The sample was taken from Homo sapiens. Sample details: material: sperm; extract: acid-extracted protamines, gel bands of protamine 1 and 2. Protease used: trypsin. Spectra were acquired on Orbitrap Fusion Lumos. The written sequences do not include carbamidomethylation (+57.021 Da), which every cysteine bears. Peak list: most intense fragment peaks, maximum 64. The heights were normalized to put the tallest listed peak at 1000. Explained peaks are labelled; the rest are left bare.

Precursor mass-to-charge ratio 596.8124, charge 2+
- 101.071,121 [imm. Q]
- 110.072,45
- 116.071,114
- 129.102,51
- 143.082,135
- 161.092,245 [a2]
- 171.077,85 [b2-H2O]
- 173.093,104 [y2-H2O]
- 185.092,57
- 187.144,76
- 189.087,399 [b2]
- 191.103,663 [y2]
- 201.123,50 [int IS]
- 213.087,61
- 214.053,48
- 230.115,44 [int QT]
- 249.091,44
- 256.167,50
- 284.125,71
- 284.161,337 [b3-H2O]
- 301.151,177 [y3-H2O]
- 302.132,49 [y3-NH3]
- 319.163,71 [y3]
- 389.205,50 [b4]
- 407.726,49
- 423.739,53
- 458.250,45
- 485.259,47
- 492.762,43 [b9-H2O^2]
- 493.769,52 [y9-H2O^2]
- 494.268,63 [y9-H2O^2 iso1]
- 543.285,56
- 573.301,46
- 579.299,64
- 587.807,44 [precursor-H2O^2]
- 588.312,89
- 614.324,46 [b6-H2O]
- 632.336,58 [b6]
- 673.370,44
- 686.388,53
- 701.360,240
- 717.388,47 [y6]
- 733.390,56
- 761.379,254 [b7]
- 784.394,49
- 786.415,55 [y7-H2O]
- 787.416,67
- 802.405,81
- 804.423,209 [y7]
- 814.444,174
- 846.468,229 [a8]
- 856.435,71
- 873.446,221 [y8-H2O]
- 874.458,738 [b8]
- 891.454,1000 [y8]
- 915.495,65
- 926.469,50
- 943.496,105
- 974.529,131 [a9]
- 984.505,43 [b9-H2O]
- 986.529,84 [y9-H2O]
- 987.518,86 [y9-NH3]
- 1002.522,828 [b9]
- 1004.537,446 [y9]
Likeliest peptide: STISSREIQTA - 0.99
Modified residues: none
Molecular formula: C48H85N15O20
Mass error: +0.6 ppm
Share of listed intensity explained: 76%
Bond coverage: 8 of 10
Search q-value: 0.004
Protein match: Histone H2B type 1-A (H2BC1, Q96A08)
Order taken from the database: S1-T2, T10-A11